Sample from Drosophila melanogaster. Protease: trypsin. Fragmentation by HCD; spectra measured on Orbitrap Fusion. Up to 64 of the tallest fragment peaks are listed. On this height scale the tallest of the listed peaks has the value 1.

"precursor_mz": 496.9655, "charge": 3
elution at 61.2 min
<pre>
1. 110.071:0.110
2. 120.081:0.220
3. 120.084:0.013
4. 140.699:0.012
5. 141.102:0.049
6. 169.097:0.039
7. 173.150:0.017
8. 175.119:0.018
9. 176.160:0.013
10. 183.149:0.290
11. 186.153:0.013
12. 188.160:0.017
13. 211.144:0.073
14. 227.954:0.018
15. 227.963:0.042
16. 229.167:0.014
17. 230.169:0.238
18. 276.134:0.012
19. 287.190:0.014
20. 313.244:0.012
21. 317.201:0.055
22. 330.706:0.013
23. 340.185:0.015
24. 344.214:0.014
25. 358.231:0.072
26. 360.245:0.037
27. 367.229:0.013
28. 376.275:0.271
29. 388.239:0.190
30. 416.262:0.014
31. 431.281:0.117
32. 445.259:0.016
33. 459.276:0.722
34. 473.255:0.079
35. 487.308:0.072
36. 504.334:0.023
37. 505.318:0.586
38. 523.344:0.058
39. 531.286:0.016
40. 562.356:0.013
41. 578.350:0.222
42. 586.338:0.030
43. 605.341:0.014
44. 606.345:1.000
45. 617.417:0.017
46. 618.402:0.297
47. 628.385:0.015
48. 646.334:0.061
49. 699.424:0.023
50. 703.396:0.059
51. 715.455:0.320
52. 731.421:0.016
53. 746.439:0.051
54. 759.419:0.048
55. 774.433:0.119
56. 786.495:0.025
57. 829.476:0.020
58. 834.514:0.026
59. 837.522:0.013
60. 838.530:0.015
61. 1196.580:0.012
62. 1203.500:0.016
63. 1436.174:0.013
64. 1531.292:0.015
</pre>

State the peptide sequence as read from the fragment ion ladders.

The precursor has m/z 496.9655 and charge 3+, which gives a neutral mass of 1487.875 Da.

y series, C-terminal residue first, counted from water plus a proton (19.018):
y1 376.275: +357.257 = K(+229.16)
y2 505.318: +129.043 = E
y3 618.402: +113.084 = L/I
y4 715.455: +97.053 = P
y5 786.495: +71.040 = A
Remaining mass between the last y ion and MH+: 702.39 = a stretch of undetermined residues

Here is the b series, read from the N-terminus and starting from a proton (1.007):
b1 317.201: +316.194 = S with the terminal +229.16
b2 388.239: +71.038 = A
b3 459.276: +71.037 = A
b4 606.345: +147.069 = F
b5 703.396: +97.051 = P
b6 774.433: +71.037 = A

The matching sequence is [TMT6plex]-SAAFPAPIEK[TMT6plex], which has a calculated mass of 1487.875 Da. Note that the steps do not separate L from I.

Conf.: almost certain
Peak labels: 606.345: b4; 459.276: b3; 505.318: y2; 715.455: y4; 618.402: y3; 183.149: int(PI-28); 376.275: y1; 230.169: intact tag; 578.350: a4; 120.081: imm F; 388.239: b2; 774.433: b6; 431.281: a3; 211.144: int(PI); 487.308: y2-18; 358.231: y4^2; 703.396: b5; 317.201: b1; 746.439: a6; 141.102: int(PA-28); 169.097: int(PA); 360.245: a2; 786.495: y5; 340.185: int(PIE)